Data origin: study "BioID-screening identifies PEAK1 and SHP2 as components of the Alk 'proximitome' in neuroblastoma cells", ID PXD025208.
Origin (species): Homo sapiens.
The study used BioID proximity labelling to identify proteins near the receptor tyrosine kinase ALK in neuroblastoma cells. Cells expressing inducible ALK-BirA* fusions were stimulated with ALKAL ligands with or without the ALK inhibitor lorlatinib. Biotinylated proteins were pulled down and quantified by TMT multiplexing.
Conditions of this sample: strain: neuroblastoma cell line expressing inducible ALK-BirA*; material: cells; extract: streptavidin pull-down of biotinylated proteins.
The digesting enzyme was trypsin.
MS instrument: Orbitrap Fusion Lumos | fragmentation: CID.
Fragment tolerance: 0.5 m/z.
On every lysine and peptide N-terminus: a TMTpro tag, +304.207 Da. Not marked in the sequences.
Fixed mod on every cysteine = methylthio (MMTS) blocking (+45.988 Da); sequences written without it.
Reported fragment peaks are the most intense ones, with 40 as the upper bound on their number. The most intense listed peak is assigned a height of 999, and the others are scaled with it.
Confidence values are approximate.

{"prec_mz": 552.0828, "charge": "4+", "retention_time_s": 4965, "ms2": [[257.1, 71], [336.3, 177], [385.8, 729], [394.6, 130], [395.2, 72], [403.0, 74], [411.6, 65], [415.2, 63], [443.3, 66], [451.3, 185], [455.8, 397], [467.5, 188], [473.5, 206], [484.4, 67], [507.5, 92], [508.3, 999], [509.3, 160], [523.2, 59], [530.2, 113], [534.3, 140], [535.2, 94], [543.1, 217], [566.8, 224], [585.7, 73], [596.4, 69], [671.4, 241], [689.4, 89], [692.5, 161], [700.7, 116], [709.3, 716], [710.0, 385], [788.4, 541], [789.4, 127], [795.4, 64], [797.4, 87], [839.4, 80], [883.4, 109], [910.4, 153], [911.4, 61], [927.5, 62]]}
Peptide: SPISVPGGSALISNLGK
Conf.: 0.90
Modifications: only the fixed ones
Chemical formula: C86[13C]14H171N21[15N]4O29
Calculated mass: 2204.3026 Da
Precursor mass error: -0.2 ppm
Share of listed intensity explained: 42%
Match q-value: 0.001
Neutral mass: 2204.302 Da
Order taken from the database: S1-S4, P6-I12, S13-L15
Ion assignments: [(451.3, "y1"), (508.3, "y2"), (509.3, "y2 M+1"), (671.4, "b4-18"), (689.4, "b4"), (692.5, "b12^2+"), (709.3, "y12^2+"), (788.4, "b5"), (789.4, "b5 M+1")]